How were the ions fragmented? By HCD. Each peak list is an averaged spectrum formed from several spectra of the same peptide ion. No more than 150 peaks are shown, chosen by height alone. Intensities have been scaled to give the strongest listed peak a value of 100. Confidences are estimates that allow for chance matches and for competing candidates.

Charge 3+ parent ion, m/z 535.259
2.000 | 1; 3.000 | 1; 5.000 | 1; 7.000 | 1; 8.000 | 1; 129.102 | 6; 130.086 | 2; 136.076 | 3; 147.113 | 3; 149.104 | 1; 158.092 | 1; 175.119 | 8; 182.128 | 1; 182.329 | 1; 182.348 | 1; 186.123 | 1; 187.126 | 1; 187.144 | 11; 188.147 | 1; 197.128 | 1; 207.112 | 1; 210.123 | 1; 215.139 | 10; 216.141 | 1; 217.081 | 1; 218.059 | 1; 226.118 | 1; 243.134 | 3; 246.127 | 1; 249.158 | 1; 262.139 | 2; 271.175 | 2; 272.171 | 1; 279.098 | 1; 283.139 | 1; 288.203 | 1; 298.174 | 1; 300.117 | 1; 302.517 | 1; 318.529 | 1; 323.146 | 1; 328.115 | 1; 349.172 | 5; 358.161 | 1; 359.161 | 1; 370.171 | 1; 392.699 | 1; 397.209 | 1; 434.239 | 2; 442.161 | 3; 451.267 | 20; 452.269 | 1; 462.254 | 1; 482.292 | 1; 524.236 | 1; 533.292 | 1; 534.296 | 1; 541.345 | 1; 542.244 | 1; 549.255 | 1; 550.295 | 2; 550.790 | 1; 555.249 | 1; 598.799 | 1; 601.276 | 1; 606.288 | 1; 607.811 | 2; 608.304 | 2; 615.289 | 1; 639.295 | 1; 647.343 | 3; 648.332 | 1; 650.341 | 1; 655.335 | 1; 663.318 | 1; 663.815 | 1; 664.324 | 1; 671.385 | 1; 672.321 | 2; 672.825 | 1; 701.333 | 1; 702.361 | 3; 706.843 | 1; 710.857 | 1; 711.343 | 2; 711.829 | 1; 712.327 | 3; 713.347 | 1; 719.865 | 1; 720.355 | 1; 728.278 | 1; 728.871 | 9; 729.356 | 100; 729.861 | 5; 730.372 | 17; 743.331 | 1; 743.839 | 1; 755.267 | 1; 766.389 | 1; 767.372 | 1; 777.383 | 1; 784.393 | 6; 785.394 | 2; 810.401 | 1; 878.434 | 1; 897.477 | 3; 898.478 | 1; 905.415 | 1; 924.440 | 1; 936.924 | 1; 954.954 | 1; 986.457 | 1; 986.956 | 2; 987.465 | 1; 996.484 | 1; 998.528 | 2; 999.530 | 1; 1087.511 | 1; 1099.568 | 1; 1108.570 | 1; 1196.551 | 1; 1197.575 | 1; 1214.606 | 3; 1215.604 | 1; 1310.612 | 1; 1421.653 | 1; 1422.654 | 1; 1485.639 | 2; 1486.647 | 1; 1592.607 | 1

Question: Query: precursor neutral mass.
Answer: Computed: 1602.755 Da. Method: (m/z − 1.00728) × 3.

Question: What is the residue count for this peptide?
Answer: A total of 14 residues.

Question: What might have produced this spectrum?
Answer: M(ox)LEDTTIHNAISDK - very strong, 99%

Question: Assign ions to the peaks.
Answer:
129.10  y1-H2O
130.09  y1-NH3
147.11  y1
187.14  int(TI-CO)
188.15  int(TI-CO) isotope
197.13  b2-CH4SO
215.14  int(TI)
216.14  int(TI) isotope
217.08  int(DT)
243.13  int(LE)
262.14  y2
323.15  int(HNA)
349.17  y3
358.16  int(LED)
359.16  int(LED) isotope
392.70  y7^2+
462.25  y4
533.29  y5
534.30  y5 isotope
542.24  b5-CH4SO
550.30  y10^2+
550.79  y10^2+ isotope
598.80  y11-H2O^2+
607.81  y11^2+
608.30  y11^2+ isotope
647.34  y6
663.32  b12-NH3^2+
663.82  b12-NH3^2+ isotope
664.32  b12-NH3^2+ 2nd isotope
672.32  y12^2+
672.83  y12^2+ isotope
719.87  y13-H2O^2+
720.36  y13-H2O^2+ isotope
728.87  y13^2+
766.39  y7-H2O
767.37  y7-NH3
784.39  y7
785.39  y7 isotope
897.48  y8
898.48  y8 isotope
998.53  y9
999.53  y9 isotope
1099.57  y10
1197.58  y11-NH3
1214.61  y11
1215.60  y11 isotope